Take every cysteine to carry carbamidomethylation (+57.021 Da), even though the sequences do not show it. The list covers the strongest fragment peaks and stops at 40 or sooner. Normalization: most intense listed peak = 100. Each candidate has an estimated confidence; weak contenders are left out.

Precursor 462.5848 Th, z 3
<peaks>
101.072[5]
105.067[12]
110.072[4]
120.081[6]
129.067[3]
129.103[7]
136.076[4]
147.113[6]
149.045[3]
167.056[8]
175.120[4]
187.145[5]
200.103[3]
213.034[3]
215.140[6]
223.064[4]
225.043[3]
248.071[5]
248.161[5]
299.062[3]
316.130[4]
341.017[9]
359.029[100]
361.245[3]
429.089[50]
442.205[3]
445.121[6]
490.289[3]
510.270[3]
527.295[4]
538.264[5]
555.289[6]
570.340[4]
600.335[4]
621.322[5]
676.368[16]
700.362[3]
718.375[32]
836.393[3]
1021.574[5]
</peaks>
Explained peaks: 101.072 a2; 129.067 b2; 129.103 y1-H2O; 147.113 y1; 200.103 b3; 442.205 b5; 527.295 a6; 538.264 b6-NH3; 555.289 b6; 621.322 y7; 700.362 y8-H2O; 718.375 y8
Peptide matches:
* GAAQNIIPSSTGAAK	99%
Modifications: none
Chemical formula: C58H100N18O21
Monoisotopic mass: 1384.7310 Da
Precursor mass error: +1.1 ppm
Intensity explained: 22%
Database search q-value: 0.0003
Observed mass: 1384.733 Da

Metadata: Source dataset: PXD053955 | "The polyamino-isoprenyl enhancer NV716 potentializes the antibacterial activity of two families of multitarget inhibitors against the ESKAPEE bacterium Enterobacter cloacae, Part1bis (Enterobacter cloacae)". The sample analysed here came from Enterobacter cloacae. Recorded for this sample: strain: ATCC 23355; material: cell lysate; extract: streptavidin enrichment of click-labelled proteins. Digestion was done with trypsin. These spectra were measured on Q Exactive Plus. Fragments with a clear isotope pattern were recalculated as singly charged ions.